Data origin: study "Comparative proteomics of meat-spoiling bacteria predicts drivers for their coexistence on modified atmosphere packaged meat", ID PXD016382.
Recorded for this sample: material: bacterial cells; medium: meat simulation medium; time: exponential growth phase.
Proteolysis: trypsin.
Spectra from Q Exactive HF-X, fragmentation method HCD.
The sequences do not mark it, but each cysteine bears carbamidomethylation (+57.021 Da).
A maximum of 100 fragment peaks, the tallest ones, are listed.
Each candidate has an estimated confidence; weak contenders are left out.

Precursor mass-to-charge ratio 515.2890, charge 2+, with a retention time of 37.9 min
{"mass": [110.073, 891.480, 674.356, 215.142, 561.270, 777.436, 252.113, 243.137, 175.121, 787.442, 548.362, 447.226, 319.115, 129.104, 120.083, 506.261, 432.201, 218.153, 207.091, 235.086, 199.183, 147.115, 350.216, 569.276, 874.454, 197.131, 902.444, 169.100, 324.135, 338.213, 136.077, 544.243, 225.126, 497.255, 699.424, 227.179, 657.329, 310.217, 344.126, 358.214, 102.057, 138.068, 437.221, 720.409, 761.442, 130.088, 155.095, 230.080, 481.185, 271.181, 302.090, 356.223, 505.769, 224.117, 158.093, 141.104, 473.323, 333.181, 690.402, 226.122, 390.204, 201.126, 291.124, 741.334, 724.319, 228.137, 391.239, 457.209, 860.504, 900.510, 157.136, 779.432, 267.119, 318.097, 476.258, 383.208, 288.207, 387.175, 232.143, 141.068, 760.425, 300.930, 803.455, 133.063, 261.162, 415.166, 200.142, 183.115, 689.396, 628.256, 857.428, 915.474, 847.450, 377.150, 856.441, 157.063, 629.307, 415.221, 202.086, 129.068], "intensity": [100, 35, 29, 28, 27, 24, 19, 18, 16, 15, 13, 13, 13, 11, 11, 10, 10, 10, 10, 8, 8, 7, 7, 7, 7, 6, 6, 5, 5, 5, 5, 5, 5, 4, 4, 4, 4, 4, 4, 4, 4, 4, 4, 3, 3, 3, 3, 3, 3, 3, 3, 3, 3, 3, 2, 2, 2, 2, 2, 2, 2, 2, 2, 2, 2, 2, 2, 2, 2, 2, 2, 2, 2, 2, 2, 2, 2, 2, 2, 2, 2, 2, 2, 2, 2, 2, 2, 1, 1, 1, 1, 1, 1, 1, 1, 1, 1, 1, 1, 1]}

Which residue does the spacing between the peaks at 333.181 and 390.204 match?
The gap amounts to 57.023; the matching residue is glycine (G) at residue mass 57.021.

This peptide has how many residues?
It contains 10 residues.

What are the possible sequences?
ELILNGGDAK 99%

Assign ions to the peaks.
102.057 a1, 129.104 y1-H2O, 130.088 y1-NH3, 147.115 y1, 200.142 y2-H2O, 201.126 y2-NH3, 215.142 a2, 218.153 y2, 224.117 y5^2+, 225.126 b2-H2O, 230.080 int. GGD, 243.137 b2, 333.181 y3, 338.213 b3-H2O, 344.126 int. NGGD, 356.223 b3, 390.204 y4, 447.226 y5, 544.243 y6-NH3, 561.270 y6, 657.329 y7-NH3, 674.356 y7, 787.442 y8

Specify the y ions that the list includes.
y1, y2, y3, y4, y5, y6, y7 and y8.

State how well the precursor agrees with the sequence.
The deviation from the calculated m/z of 515.2824 is +12.8 ppm.